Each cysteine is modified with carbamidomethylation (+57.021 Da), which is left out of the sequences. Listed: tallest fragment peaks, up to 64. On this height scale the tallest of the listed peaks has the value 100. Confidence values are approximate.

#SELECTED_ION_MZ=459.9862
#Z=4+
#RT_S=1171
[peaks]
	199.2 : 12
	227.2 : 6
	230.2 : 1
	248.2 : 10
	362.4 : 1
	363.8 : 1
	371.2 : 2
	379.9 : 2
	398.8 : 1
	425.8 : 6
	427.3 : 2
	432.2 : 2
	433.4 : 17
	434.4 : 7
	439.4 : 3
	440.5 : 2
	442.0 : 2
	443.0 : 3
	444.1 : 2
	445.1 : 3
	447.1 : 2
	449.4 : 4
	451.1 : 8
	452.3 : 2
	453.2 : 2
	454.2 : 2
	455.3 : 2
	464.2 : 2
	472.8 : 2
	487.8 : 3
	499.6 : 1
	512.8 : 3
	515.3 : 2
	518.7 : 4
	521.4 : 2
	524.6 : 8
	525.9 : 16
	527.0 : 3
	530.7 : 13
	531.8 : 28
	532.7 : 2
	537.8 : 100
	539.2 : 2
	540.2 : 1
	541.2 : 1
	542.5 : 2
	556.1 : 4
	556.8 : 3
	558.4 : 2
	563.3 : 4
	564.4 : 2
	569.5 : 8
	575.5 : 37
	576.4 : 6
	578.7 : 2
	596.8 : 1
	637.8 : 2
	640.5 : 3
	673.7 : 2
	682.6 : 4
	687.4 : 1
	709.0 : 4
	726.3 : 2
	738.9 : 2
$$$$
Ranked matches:
1) LLGHHSISEHYVSETK (prob. 99%)
Formula: C81H125N23O26
Monoisotopic mass: 1835.9166 Da
Mass error: -0.5 ppm
Explained intensity: 51%
Bonds covered: 6 of 15
Measured neutral mass: 1835.916 Da
Peak identities:
537.8  y14+++
575.5  y15+++
530.7  b14+++
199.2  a2
248.2  y2
569.5  y15-H2O+++
227.2  b2
563.3  y5
709.0  y12++
640.5  y11++
558.4  b5

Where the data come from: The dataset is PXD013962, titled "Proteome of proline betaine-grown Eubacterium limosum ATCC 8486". The sample was sourced from Eubacterium limosum. The sample: strain: ATCC 8486; material: cells; medium: defined medium with 50 mM proline betaine; treatment: growth substrate proline betaine. The proteins had been digested by trypsin. Measurements were performed with Orbitrap Fusion as the instrument. Fragment masses are of low resolution, good to about 0.5 m/z.